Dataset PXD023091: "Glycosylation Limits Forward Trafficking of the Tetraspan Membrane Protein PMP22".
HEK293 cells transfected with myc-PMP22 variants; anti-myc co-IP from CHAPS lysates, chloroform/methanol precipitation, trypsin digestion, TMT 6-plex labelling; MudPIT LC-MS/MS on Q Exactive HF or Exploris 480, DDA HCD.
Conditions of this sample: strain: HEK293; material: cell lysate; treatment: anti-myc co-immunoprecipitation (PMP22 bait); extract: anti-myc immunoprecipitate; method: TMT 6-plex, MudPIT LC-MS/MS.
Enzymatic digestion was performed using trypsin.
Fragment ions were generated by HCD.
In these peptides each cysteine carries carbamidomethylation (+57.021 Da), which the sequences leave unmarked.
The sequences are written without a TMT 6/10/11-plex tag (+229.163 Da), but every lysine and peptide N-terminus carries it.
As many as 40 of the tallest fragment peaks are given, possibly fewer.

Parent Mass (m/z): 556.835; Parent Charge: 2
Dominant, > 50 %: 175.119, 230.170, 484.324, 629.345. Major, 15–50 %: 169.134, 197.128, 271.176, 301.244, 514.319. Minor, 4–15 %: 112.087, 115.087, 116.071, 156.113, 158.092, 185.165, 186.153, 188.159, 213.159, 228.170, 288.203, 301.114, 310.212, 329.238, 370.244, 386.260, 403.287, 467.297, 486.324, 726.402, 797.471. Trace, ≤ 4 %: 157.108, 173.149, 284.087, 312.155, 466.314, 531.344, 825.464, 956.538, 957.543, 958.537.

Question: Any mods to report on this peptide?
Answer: None.

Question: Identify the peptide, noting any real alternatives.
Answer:
1) VGQDPVLR, confident, 99%

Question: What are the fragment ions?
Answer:
* 112.087 = imm(R-NH3)
* 157.108 = y1-H2O
* 158.092 = y1-NH3
* 169.134 = int PV-CO
* 175.119 = y1
* 185.165 = int VL-CO
* 197.128 = int PV
* 213.159 = int VL
* 230.170 = whole tag
* 271.176 = y2-NH3
* 288.203 = y2
* 301.114 = int GQD
* 301.244 = a1
* 310.212 = int PVL
* 312.155 = int DPV
* 329.238 = b1
* 370.244 = y3-NH3
* 386.260 = b2
* 466.314 = y4-H2O
* 467.297 = y4-NH3
* 484.324 = y4
* 486.324 = a3
* 514.319 = b3
* 629.345 = b4
* 726.402 = b5
* 797.471 = a6
* 825.464 = b6

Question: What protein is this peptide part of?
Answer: Single-stranded DNA-binding protein, mitochondrial (SSBP1, Q04837), residues 39 to 46.

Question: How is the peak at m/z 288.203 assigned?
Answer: The ion y2 gives the peak at m/z 288.203; it corresponds to the last 2 residues (LR), charge 1+.